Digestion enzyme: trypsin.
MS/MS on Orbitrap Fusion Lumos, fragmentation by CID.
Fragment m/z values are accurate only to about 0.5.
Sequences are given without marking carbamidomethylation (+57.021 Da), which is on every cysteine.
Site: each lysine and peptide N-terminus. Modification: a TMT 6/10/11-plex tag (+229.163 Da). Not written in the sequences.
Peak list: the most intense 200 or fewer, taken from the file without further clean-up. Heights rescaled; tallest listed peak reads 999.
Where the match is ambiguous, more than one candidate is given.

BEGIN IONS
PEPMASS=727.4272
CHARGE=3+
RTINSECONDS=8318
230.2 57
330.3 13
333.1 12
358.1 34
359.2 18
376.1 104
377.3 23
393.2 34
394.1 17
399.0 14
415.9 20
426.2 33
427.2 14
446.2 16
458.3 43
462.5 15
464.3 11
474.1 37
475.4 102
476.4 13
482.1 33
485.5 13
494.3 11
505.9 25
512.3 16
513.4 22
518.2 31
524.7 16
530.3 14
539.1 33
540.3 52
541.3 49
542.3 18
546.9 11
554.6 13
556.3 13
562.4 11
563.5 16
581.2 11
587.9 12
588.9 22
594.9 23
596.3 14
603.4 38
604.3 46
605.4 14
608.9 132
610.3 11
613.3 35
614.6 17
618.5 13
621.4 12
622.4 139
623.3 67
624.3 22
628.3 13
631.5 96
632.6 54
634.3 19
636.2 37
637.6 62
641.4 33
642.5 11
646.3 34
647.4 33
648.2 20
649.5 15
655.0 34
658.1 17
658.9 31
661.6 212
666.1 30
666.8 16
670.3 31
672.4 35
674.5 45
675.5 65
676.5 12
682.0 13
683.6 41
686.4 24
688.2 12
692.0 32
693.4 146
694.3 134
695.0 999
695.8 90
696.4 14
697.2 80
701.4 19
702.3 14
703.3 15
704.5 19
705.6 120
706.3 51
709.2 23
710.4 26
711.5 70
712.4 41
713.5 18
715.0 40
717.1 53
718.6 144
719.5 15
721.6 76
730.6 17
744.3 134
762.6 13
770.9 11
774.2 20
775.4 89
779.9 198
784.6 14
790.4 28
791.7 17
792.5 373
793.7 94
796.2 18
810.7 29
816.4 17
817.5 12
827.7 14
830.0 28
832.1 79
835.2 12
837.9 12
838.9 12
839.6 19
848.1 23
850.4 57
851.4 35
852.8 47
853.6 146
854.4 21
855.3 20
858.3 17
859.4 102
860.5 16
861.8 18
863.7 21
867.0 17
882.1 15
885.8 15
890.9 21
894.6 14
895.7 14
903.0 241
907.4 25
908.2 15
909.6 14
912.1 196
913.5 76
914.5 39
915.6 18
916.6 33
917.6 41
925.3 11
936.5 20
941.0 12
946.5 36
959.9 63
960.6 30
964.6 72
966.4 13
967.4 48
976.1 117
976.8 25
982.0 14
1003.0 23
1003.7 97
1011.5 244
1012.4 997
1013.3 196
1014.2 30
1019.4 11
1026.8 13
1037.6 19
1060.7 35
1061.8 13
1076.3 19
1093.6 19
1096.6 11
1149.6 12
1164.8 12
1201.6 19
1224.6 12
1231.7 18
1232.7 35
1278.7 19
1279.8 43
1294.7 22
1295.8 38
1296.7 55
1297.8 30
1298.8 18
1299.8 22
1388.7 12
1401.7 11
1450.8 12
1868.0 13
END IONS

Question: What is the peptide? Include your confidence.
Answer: {"QCLVEKGDVAFVK": 0.99}

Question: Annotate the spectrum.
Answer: 376.1 (y(1)), 377.3 (y(1) iso1), 458.3 (y(2)-NH3), 475.4 (y(2)), 476.4 (y(2) iso1), 518.2 (b(2)), 608.9 (b(6)++), 622.4 (y(3)), 623.3 (y(3) iso1), 631.5 (b(3)), 661.6 (y(8)++), 675.5 (y(4)-H2O), 676.5 (y(4)-H2O iso1), 693.4 (y(4)), 695.0 (b(8)++), 744.3 (b(9)++), 775.4 (y(10)++), 779.9 (b(10)++), 792.5 (y(5)), 793.7 (y(5) iso1), 832.1 (y(11)++), 853.6 (b(11)++), 859.4 (b(5)), 860.5 (b(5) iso1), 903.0 (b(12)++ or y(12)-H2O++), 907.4 (y(6)), 908.2 (y(6) iso1), 912.1 (y(12)++), 964.6 (y(7))